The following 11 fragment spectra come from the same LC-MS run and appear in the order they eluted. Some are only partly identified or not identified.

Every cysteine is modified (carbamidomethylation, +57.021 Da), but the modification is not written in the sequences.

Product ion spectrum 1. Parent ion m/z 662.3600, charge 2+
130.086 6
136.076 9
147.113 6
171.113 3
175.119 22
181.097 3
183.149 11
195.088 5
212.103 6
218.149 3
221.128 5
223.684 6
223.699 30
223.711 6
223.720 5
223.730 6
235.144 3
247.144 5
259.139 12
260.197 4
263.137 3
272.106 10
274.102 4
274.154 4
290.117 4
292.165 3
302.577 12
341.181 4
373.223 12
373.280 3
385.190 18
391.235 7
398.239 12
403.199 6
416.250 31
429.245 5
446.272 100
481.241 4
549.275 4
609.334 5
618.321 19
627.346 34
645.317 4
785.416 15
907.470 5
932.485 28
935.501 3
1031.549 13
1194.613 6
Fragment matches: 147.11 is y1, 218.15 is y2, 416.25 is y4, 627.35 is y6, 785.42 is y8, 932.49 is y9, 1031.55 is y10, 1194.61 is y11, 292.17 is b2, 391.24 is b3, 907.47 is b8, 130.09 is y1-NH3, 398.24 is y4-H2O, 609.33 is y6-H2O, 341.18 is y7-NH3 2+, 274.15 is b2-H2O, 373.22 is b3-H2O, 403.20 is internal-FSAP, 481.24 is internal-PNPTA, 136.08 is imm. Y
Peptide call: KYVFSAPNPTAK picked at isotope +1
Confidence: 99%
Next best: none
Chemical formula: C62H95N15O17; Monoisotopic mass: 1321.7030 Da; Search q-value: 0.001

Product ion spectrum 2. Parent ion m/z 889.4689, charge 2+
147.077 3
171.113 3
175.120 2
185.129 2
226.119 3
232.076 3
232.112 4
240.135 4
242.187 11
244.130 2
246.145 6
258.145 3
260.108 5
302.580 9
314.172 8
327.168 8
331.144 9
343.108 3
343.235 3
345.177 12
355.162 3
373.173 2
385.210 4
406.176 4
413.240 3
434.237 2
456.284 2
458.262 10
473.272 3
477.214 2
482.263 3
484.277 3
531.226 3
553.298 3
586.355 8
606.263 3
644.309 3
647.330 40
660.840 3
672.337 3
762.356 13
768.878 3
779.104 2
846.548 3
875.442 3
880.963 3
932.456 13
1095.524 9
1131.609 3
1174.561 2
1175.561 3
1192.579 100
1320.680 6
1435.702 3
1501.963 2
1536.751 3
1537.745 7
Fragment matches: 175.12 is y1, 647.33 is y6, 762.36 is y7, 875.44 is y8, 932.46 is y9, 1095.52 is y10, 1192.58 is y11, 1320.68 is y12, 660.84 is y12 2+, 1435.70 is y13, 1536.75 is y14, 768.88 is y14 2+, 242.19 is b2, 343.24 is b3, 458.26 is b4, 586.36 is b5, 1131.61 is b10, 1175.56 is y11-NH3, 880.96 is p-NH3 2+, 171.11 is internal-GI, 244.13 is internal-DK, 327.17 is internal-KTD-H2O, 345.18 is internal-KTD, 473.27 is internal-KTDK
Peptide call: IKTDKPYGIN[Deamidated]GGMNLR
Confidence: 99%
Next best: none
Chemical formula: C77H128N22O24S; Monoisotopic mass: 1776.9193 Da; Precursor error: +2.2 ppm; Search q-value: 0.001

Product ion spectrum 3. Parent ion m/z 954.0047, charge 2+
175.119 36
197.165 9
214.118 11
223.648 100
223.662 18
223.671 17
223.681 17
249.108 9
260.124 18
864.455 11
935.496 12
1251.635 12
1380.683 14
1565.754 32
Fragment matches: 175.12 is y1, 864.46 is y8, 935.50 is y9, 1251.64 is y12, 1380.68 is y13, 1565.75 is y15
Peptide call: KVIGQETSQAGSLVAFDR picked at isotope +1
Confidence: 90%
Next best: none
Chemical formula: C82H136N24O28; Monoisotopic mass: 1904.9956 Da; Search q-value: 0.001

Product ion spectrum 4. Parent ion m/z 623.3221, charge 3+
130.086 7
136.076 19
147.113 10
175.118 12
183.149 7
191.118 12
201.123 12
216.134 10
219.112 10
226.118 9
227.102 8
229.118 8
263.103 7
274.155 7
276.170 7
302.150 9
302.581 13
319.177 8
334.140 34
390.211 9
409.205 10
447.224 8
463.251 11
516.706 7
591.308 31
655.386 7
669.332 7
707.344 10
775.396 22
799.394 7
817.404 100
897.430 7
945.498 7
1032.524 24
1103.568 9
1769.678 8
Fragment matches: 147.11 is y1, 463.25 is y5, 591.31 is y7, 817.40 is y9, 409.21 is y9 2+, 945.50 is y10, 1032.52 is y11, 1103.57 is y12, 319.18 is b2, 390.21 is b3, 130.09 is y1-NH3, 799.39 is y9-H2O, 302.15 is b2-NH3, 191.12 is internal-AF-CO, 201.12 is internal-DL-CO, 216.13 is internal-SK, 219.11 is internal-AF, 227.10 is internal-PE, 229.12 is internal-DL, 263.10 is internal-FD, 334.14 is internal-AFD, 447.22 is internal-AFDL
Peptide call: FK[Carbamyl]AFDLASKPEGAGSATK
Confidence: 85%
Next best: [Carbamyl]-FKAFDLASKPEGAGSATK, 5%
Chemical formula: C83H130N22O27; Monoisotopic mass: 1866.9476 Da; Precursor error: -1.7 ppm

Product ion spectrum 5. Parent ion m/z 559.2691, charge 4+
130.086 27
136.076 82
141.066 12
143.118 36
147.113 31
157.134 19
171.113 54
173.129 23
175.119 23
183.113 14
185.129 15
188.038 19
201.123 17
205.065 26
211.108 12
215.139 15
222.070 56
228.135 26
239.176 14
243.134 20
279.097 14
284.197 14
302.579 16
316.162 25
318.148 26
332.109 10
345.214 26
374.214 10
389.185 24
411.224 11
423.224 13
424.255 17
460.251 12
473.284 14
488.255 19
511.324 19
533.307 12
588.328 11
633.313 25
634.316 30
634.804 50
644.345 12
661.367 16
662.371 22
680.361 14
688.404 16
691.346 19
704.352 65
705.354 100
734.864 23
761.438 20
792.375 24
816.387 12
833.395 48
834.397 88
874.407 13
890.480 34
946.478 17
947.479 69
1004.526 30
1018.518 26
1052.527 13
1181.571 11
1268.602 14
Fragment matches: 147.11 is y1, 423.22 is y3, 680.36 is y5, 1052.53 is y8, 1181.57 is y9, 1268.60 is y10, 634.80 is y10 2+, 691.35 is y11 2+, 734.86 is y12 2+, 792.38 is y13 2+, 205.07 is b2, 318.15 is b3, 389.19 is b4, 488.26 is b5, 130.09 is y1-NH3, 460.25 is y7-H2O 2+, 141.07 is b2-CH4SO, 424.26 is b5-CH4SO, 633.31 is b6-H2O, 833.40 is b15-NH3 2+, 284.20 is internal-LAV, 332.11 is internal-SED, 533.31 is internal-KKEF, 136.08 is imm. Y
Peptide call: GM[Oxidation]LAVYN[Deamidated]SLSEDEKKEFEK
Confidence: 98%
Next best: none
Chemical formula: C97H152N22O36S; Monoisotopic mass: 2233.0460 Da; Precursor error: +0.6 ppm; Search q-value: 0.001

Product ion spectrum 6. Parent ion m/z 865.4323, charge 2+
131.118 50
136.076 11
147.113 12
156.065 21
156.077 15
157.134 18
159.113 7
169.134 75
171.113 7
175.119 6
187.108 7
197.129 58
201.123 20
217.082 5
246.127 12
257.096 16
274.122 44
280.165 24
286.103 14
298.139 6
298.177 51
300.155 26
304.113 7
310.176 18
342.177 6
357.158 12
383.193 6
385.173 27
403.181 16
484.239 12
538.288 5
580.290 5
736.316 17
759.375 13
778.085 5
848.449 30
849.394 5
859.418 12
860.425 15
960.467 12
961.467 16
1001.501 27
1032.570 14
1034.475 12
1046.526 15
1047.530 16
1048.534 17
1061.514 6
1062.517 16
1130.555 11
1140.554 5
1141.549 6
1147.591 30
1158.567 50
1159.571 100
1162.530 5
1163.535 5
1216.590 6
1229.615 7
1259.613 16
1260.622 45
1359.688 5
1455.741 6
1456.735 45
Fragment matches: 147.11 is y1, 310.18 is y2, 538.29 is y4, 859.42 is y7, 960.47 is y8, 1061.51 is y9, 1158.57 is y10, 1259.61 is y11, 1455.74 is y13, 274.12 is b2, 1140.55 is y10-H2O, 1141.55 is y10-NH3, 246.13 is a2, 136.08 is imm. Y, 860.43 is y7 iso1, 961.47 is y8 iso1, 1062.52 is y9 iso1, 1159.57 is y10 iso1, 1260.62 is y11 iso1, 1456.74 is y13 iso1
Peptide call: LCPVTPTTTGYDIYK picked at isotope +1
Confidence: 99%
Next best: none
Chemical formula: C78H121N17O25S; Monoisotopic mass: 1727.8440 Da; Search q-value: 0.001

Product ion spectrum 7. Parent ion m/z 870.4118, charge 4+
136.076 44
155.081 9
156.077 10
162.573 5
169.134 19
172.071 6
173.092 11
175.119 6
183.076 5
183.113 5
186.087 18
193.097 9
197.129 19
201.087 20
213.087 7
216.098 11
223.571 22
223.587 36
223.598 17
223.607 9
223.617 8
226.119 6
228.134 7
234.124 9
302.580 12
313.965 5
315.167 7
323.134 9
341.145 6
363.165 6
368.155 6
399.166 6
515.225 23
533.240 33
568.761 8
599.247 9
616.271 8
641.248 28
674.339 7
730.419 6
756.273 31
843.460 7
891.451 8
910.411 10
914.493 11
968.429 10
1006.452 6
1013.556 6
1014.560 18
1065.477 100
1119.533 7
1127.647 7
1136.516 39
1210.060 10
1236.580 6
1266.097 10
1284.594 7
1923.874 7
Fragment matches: 156.08 is y1, 641.25 is y5, 756.27 is y6, 968.43 is y8, 1065.48 is y9, 1136.52 is y10, 568.76 is y10 2+, 1266.10 is y23 2+, 201.09 is b2, 533.24 is b5, 183.08 is b2-H2O, 368.16 is b4-H2O, 515.23 is b5-H2O, 616.27 is b6-H2O, 173.09 is a2, 155.08 is internal-PG, 169.13 is internal-PV-CO, 172.07 is internal-GN, 186.09 is internal-AN, 197.13 is internal-PV, 216.10 is internal-SQ, 228.13 is internal-QV, 315.17 is internal-SQV, 363.17 is internal-NFT, 136.08 is imm. Y
Peptide call: EAANFTSQVIIMNHPGQIGNGYAPVLDCHTSH
Confidence: 90%
Next best: none
Chemical formula: C150H228N44O48S2; Monoisotopic mass: 3477.6194 Da; Precursor error: -0.4 ppm; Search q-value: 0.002

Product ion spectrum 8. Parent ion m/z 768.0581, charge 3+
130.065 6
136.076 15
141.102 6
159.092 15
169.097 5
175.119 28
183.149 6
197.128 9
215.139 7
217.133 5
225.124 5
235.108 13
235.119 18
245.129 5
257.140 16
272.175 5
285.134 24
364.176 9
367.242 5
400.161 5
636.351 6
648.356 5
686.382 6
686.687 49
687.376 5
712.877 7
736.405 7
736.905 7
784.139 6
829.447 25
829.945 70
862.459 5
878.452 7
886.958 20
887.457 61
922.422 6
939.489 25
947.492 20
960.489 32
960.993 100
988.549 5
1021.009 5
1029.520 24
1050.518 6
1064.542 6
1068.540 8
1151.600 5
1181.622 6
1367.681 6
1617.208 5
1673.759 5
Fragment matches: 175.12 is y1, 687.38 is y6, 947.49 is y8, 736.41 is y13 2+, 829.45 is y14 2+, 886.96 is y15 2+, 960.49 is y16 2+, 245.13 is b2, 648.36 is y11-H2O 2+, 878.45 is y15-NH3 2+, 1068.54 is y18-H2O 2+, 364.18 is b3-H2O, 217.13 is a2, 367.24 is internal-PLR, 400.16 is internal-HFD, 136.08 is imm. Y, 159.09 is imm. W, 736.91 is y13 2+ iso1, 829.95 is y14 2+ iso1, 887.46 is y15 2+ iso1, 960.99 is y16 2+ iso1
Peptide call: FPHFDWTGPLRPYPISSQR picked at isotope +1
Confidence: 90%
Next best: none
Chemical formula: C109H153N29O27; Monoisotopic mass: 2300.1491 Da; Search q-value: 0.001

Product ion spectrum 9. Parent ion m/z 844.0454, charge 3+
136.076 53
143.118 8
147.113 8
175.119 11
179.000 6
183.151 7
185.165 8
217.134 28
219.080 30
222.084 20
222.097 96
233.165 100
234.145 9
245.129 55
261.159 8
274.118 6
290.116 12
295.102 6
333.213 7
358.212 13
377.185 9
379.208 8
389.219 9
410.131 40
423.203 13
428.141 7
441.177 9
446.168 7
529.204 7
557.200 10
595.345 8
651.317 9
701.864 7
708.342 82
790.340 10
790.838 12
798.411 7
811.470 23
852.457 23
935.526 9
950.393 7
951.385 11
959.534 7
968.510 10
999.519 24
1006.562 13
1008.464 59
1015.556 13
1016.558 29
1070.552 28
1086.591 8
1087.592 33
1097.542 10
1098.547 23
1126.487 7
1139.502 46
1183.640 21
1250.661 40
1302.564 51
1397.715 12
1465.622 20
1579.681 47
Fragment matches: 175.12 is y1, 379.21 is y3, 651.32 is y6, 708.34 is y7, 423.20 is y8 2+, 1008.46 is y9, 1139.50 is y10, 1302.56 is y11, 1465.62 is y12, 1579.68 is y13, 790.34 is y13 2+, 261.16 is b2, 389.22 is b3, 1126.49 is y20-H2O 2+, 233.17 is a2, 441.18 is internal-NYY, 136.08 is imm. Y, 790.84 is y13 2+ iso1
Peptide call: FIQN[Deamidated]GGSFVNYYMYHGGTNFGR
Confidence: 90%
Next best: none
Chemical formula: C116H156N30O33S; Monoisotopic mass: 2529.1172 Da; Precursor error: -1.1 ppm

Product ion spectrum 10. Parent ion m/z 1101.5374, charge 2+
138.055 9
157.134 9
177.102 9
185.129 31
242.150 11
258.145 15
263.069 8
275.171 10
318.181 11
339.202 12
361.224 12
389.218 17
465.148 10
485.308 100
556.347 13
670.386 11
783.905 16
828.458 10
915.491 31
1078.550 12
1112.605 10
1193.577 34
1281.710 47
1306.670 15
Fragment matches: 275.17 is y2, 485.31 is y4, 556.35 is y5, 670.39 is y6, 828.46 is y8, 915.49 is y9, 1078.55 is y10, 1193.58 is y11, 1306.67 is y12, 185.13 is b2, 242.15 is b3, 389.22 is b4, 258.15 is y2-NH3, 157.13 is a2, 361.22 is a4, 263.07 is internal-DM[Oxidation], 318.18 is internal-IGF, 339.20 is internal-PLQ
Peptide call: AIGFIDM[Oxidation]MIDYSSANAPLQK picked at isotope +1
Confidence: 55%
Next best: AIGFIDMM[Oxidation]IDYSSANAPLQK picked at isotope +1, 40%

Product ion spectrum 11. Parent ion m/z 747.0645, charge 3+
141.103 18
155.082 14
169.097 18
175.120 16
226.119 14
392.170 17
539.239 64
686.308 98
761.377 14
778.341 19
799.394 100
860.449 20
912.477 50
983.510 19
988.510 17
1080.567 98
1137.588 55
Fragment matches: 175.12 is y1, 392.17 is y3, 539.24 is y4, 686.31 is y5, 799.39 is y6, 912.48 is y7, 983.51 is y8, 1080.57 is y9, 1137.59 is y10, 761.38 is b7, 860.45 is b8, 988.51 is b9, 141.10 is internal-PA-CO, 155.08 is internal-GP, 169.10 is internal-PA, 226.12 is internal-GPA
Peptide call: FALKEDGVQLGPAILFFGCR picked at isotope +1
Confidence: 99%
Next best: none
Chemical formula: C104H160N26O27S; Monoisotopic mass: 2237.1667 Da; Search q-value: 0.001

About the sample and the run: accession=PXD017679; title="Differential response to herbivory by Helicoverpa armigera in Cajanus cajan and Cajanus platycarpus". Derived from Cajanus cajan. Leaf protein extraction, FASP digestion with trypsin, C18 stage-tip cleanup, LC-MS/MS on Q Exactive HF. Sample details: material: leaf. Proteolysis was carried out with trypsin. MS used: Q Exactive HF.